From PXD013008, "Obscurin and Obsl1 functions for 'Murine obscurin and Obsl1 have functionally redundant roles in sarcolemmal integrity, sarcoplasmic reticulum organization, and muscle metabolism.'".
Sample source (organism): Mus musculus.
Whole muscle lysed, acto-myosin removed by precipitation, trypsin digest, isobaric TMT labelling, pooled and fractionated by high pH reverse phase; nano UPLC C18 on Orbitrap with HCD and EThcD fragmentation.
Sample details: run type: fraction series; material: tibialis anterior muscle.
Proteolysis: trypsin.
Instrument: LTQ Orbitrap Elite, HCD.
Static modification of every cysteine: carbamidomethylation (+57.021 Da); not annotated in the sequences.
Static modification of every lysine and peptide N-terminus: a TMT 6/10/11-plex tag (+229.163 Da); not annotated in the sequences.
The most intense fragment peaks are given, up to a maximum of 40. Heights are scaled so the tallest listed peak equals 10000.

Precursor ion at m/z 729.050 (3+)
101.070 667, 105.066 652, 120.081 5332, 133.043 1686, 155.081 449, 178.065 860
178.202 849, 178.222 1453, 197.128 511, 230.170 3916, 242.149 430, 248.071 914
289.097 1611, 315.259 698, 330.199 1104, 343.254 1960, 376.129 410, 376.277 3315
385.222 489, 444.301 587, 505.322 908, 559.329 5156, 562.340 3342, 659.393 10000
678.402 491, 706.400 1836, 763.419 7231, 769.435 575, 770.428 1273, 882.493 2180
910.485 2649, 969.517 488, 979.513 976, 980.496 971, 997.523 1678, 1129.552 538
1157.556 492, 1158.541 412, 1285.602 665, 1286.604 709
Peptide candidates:
1. LTDFGFSCQLQPGEK | almost certain
Molecular formula: C92[13C]8H155N21[15N]2O29S; Calculated monoisotopic mass: 2184.1291 Da; Share of listed intensity explained: 91%; Protein: Phosphorylase b kinase gamma catalytic chain, skeletal muscle/heart isoform (Phkg1, P07934); Protein positions: 166-180; Taxon: Mus musculus; Residues the ladder does not order: L10-Q11
Assigned peaks: 101.070 Imm-Q, 120.081 Imm-F, 133.043 Imm-C(cam), 155.081 internal PG, 230.170 intact tag, 242.149 internal QL, 248.071 internal SC, 289.097 internal CQ, 315.259 a1, 330.199 y4++, 343.254 b1, 376.129 internal SCQ, 376.277 y1, 385.222 y5-H2O++, 444.301 b2, 505.322 y2, 559.329 b3, 562.340 y3, 659.393 y4, 678.402 a4, 706.400 b4, 763.419 b5, 769.435 y5-H2O, 770.428 y5-NH3, 882.493 a6, 910.485 b6, 979.513 b7-H2O, 997.523 b7, 1129.552 a8, 1157.556 b8, 1285.602 b9, 1286.604 b9 13C